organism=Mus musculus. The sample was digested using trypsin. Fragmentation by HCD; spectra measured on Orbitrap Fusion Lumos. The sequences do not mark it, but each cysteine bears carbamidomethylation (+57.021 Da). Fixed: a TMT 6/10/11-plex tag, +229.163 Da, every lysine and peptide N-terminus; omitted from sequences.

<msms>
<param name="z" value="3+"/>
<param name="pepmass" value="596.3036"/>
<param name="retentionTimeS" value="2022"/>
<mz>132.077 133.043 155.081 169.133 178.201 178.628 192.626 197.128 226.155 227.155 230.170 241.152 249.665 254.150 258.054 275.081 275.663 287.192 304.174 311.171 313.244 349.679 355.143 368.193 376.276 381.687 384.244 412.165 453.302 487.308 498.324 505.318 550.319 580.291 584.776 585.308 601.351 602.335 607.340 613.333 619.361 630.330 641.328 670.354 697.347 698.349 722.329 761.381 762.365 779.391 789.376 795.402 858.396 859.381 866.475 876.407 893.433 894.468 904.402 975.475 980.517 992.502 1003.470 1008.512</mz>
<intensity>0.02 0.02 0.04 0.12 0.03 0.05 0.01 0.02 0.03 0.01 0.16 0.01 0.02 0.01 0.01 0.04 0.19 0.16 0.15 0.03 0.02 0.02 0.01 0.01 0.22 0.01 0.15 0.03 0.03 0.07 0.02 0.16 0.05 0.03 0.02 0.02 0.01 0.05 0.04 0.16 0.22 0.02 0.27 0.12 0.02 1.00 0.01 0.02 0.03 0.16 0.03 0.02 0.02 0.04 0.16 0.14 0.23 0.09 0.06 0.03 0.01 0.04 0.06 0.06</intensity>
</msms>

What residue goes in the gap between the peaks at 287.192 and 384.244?
A difference of 97.052 is observed; it matches proline (P), residue mass 97.053.

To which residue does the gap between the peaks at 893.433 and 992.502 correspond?
The gap is 99.069, which matches valine (V), residue mass 99.068.

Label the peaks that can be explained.
- y(1), 376.276
- y(2), 505.318
- y(3), 619.361
- y(4), 779.391
- y(5), 893.433
- y(6), 992.502
- b(1), 287.192
- b(2), 384.244
- b(4), 641.328
- b(5), 698.349
- b(6), 795.402
- b(7), 894.468
- b(8), 1008.512
- y(2)-H2O, 487.308
- y(3)-H2O, 601.351
- y(3)-NH3, 602.335
- y(4)-H2O, 761.381
- y(4)-NH3, 762.365
- y(4)-NH3++, 381.687
- y(5)-NH3, 876.407
- y(6)-NH3, 975.475
- a(3), 453.302
- a(4), 613.333
- a(5), 670.354
- a(7), 866.475
- a(8), 980.517
- internal GP, 155.081
- internal PV-CO, 169.133
- internal PV, 197.128
- internal GPV, 254.150
- internal NC, 275.081
- internal PVN, 311.171
- internal PPC, 355.143
- internal GPVN, 368.193
- internal PPCG, 412.165
- immonium C(cam), 133.043
- intact tag, 230.170

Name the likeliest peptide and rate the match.
GPPCGPVNCNEK
Confidence: 99%

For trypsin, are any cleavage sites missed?
Count: 0.

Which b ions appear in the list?
b1, b2, b4, b5, b6, b7 and b8.

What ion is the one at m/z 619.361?
It is y(3) at m/z 619.361: the last 3 residues (NEK), charge 1+.